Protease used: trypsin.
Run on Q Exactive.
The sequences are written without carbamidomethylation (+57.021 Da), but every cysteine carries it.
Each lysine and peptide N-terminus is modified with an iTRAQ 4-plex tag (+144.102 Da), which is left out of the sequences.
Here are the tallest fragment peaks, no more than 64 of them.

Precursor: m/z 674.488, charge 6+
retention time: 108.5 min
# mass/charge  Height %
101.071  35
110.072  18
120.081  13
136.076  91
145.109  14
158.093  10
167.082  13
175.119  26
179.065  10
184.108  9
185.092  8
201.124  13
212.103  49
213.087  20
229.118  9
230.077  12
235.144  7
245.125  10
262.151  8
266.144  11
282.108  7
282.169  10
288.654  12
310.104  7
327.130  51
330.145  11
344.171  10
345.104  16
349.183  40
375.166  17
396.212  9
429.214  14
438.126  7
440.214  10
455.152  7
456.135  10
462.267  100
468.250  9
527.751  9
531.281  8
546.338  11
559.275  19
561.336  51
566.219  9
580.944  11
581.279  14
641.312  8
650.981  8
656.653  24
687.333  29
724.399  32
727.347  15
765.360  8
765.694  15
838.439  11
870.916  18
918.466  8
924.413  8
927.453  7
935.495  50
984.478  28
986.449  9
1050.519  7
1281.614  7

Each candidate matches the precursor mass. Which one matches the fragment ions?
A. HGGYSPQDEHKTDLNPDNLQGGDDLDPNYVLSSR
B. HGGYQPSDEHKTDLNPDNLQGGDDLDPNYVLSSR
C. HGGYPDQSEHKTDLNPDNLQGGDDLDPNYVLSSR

B (HGGYQPSDEHKTDLNPDNLQGGDDLDPNYVLSSR). Per candidate, the matched b and y ions number 21 for A, 23 for B and 21 for C.

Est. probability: 99%
What each peak is: 462.27 [y4], 136.08 [immonium Y], 561.34 [y5], 327.13 [internal NPD], 935.50 [y8], 212.10 [internal NP], 349.18 [y3], 101.07 [immonium Q], 724.40 [y6], 687.33 [b5], 984.48 [b15++], 175.12 [y1], 656.65 [b15+++], 213.09 [internal PD], 559.28 [b4], 110.07 [immonium H], 870.92 [b13++], 375.17 [internal PNY], 345.10 [internal GGDD], 765.69 [b18+++ 13C], 727.35 [b17+++], 581.28 [b13+++ 13C], 145.11 [whole tag], 167.08 [internal PS-H2O], 201.12 [internal LS], 230.08 [internal DN], 838.44 [y7], 580.94 [b13+++], 158.09 [y1-NH3], 344.17 [b5++], 440.21 [internal DLNP], 245.13 [y2-NH3], 282.17 [b1], 468.25 [y8++], 566.22 [internal PSDEH], 986.45 [b8], 396.21 [b3], 184.11 [internal NP-CO], 229.12 [internal DL], 185.09 [internal PS], 918.47 [y8-NH3], 765.36 [b18+++], 531.28 [a4], 262.15 [y2], 1050.52 [y9], 927.45 [b14++]